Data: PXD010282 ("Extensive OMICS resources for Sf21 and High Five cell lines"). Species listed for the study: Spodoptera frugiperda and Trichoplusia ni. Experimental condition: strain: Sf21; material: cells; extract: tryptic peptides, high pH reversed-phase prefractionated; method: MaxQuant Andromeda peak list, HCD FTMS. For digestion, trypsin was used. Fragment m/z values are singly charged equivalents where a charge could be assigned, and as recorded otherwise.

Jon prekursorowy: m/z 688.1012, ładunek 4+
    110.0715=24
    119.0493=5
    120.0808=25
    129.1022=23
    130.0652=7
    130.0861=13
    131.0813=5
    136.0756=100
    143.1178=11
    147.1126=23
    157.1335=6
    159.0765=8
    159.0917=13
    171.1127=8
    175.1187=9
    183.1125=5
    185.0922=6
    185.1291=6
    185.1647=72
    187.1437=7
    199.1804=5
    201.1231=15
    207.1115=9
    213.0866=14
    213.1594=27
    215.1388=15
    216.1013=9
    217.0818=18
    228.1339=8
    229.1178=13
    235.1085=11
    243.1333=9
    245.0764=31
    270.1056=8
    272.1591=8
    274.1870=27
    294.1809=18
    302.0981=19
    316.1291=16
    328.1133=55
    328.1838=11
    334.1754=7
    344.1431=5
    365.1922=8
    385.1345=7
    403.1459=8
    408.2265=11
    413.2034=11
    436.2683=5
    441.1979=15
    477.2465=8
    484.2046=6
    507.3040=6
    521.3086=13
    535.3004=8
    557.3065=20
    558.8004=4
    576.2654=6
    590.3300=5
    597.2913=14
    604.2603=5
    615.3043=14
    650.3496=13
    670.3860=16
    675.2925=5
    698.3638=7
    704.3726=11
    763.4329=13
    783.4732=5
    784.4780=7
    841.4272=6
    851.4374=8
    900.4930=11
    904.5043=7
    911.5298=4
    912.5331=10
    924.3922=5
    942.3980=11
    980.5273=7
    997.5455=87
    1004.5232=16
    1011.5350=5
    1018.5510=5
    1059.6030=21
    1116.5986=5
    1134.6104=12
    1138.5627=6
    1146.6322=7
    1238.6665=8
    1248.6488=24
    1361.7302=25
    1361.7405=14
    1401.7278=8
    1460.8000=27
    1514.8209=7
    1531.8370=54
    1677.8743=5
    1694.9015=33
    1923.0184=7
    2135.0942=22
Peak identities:
110.0715 H immonium
120.0808 F immonium
129.1022 y1-H2O+
130.0861 y1-NH3+
131.0813 internal GT-CO
136.0756 Y immonium
143.1178 internal AV-CO
147.1126 y1+
159.0765 internal GT
171.1127 internal AV
185.0922 internal PD-CO
185.1647 a2+
201.1231 internal LD-CO
207.1115 internal YA-CO
213.0866 internal PD
213.1594 b2+
215.1388 internal LE-CO
217.0818 internal DE-CO
228.1339 internal LN
229.1178 internal LD
235.1085 internal YA
243.1333 internal LE
245.0764 internal DE
294.1809 y2+
302.0981 internal DEG
328.1133 internal PDD
328.1838 b3+
334.1754 internal YAV
344.1431 internal DDL
365.1922 internal LNH
403.1459 internal DEGT
408.2265 y3+
441.1979 internal PDDL
477.2465 internal PHLE
521.3086 y4+
558.8004 y9-H2O++
590.3300 internal PHLEL
597.2913 b6-H2O+
604.2603 internal PDDLY
615.3043 b6+
650.3496 y5+
704.3726 internal PHLELN
763.4329 y6+
900.4930 y7+
904.5043 y15++
924.3922 b9-H2O+
942.3980 b9+
980.5273 y8-NH3+
997.5455 y8+
1116.5986 y9-H2O+
1134.6104 y9+
1138.5627 y20-NH3++
1248.6488 y10+
1361.7302 y11+
1460.8000 y12+
1514.8209 y13-NH3+
1531.8370 y13+
1677.8743 y14-NH3+
1694.9015 y14+
1923.0184 y16+
2135.0942 y18+
Best candidate: VLDEGTPDDLYAVLNHPHLELNFK - secure, 99%
Mods: none
Mass error: -0.1 ppm
Explained intensity: 76%
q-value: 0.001